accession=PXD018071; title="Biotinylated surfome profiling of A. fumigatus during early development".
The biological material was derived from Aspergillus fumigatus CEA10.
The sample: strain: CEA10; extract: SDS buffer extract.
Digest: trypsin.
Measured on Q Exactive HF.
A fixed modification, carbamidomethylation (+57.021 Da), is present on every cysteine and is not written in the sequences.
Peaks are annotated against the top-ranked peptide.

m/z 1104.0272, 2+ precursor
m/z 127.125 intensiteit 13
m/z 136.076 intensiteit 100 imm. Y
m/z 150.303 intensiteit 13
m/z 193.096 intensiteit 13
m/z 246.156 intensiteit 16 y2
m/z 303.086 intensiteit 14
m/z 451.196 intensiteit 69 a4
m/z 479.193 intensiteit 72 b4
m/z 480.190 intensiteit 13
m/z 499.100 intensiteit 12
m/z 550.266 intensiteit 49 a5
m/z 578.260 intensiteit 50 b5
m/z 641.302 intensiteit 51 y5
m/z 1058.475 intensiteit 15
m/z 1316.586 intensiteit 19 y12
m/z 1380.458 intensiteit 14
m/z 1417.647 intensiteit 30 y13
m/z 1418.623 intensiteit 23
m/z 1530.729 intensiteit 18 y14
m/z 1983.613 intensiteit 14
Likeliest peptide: (pyro)-QFGYVVLTTSAGIMDHEEAR (confidence 90%)
PTMs: cyclisation to pyroglutamate on the N-terminus
Precursor mass error: +1.5 ppm
Share of listed intensity explained: 77%
Backbone bonds with an ion: 7 of 19
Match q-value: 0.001
Species: Aspergillus fumigatus
Observed mass: 2206.040 Da